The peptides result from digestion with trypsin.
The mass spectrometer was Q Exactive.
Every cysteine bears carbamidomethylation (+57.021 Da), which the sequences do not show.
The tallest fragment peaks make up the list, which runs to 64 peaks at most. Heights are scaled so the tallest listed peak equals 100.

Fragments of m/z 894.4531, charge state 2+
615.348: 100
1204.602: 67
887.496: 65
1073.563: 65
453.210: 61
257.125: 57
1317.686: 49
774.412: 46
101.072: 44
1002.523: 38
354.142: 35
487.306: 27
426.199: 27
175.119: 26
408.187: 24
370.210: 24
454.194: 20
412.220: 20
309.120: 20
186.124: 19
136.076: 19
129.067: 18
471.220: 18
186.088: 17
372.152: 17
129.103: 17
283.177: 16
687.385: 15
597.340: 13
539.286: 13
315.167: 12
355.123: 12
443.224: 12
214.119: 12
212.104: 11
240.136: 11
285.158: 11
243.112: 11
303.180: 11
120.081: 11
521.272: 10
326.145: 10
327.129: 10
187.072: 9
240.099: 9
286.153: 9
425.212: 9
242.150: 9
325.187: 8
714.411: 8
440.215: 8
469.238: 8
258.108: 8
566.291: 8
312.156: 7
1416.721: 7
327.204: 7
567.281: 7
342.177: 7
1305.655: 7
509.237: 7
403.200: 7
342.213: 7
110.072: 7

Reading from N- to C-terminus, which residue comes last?
Arginine, R.

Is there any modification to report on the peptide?
Nope.

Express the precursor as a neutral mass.
From (m/z − 1.00728) × 2 we get 1786.892 Da.

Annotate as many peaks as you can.
y(1) +R	175.119
y(2) +Q	303.180
y(6)	687.385
y(7) +S	774.412
y(8) +I	887.496
y(9) +D	1002.523
y(10) +A	1073.563
y(11) +M	1204.602
y(12) +L	1317.686
b(2) +EG	187.072
b(3) +A	258.108
b(4) +N	372.152
b(5) +V	471.220
y(2)-17	286.153
b(3)-18	240.099
b(4)-18	354.142
b(4)-17	355.123
b(5)-18	453.210
b(5)-17	454.194
b(6)-18	566.291
b(6)-17	567.281
a(5)	443.224
internal GA	129.067
internal AN	186.088
internal NV-28	186.124
internal NV	214.119
internal IQ	242.150
internal ANV	285.158
internal NVL	327.204
internal GANV	342.177
Imm-Q	101.072

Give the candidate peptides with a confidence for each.
EGANVLMADISAEAIQR, probability 0.99

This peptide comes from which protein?
Short-chain dehydrogenase/reductase (NCU02480, V5IP82), residues 30 to 46.

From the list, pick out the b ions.
b2, b3, b4 and b5.

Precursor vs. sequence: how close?
A theoretical m/z of 894.4515 puts the error at +1.8 ppm.